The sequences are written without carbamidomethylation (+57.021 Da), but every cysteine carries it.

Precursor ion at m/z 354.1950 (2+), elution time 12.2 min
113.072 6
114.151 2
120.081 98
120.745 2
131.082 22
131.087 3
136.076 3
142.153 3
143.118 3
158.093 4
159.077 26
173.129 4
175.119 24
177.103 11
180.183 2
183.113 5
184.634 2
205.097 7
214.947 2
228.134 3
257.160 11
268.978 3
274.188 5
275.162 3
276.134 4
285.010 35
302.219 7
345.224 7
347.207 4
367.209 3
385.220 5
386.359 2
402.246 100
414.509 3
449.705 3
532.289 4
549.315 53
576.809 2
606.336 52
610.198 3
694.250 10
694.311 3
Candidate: TGFGAVR 0.99
Modifications: none
Elemental formula: C31H50N10O9
Calculated mass: 706.3762 Da
Mass error: -1.1 ppm
Peptide ends: one end was not made by the enzyme
Fragment annotation: 175.119: y1 | 274.188: y2 | 345.224: y3 | 402.246: y4 | 549.315: y5 | 275.162: y5 2+ | 606.336: y6 | 159.077: b2 | 158.093: y1-NH3 | 257.160: y2-NH3 | 385.220: y4-NH3 | 532.289: y5-NH3 | 131.082: a2 | 177.103: int. GF-CO | 205.097: int. GF | 228.134: int. GAV | 276.134: int. FGA | 120.081: imm(F)

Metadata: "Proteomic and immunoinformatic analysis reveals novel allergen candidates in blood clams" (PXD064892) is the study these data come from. Enzyme used for proteolysis: trypsin. Spectrometer: Orbitrap Exploris 240.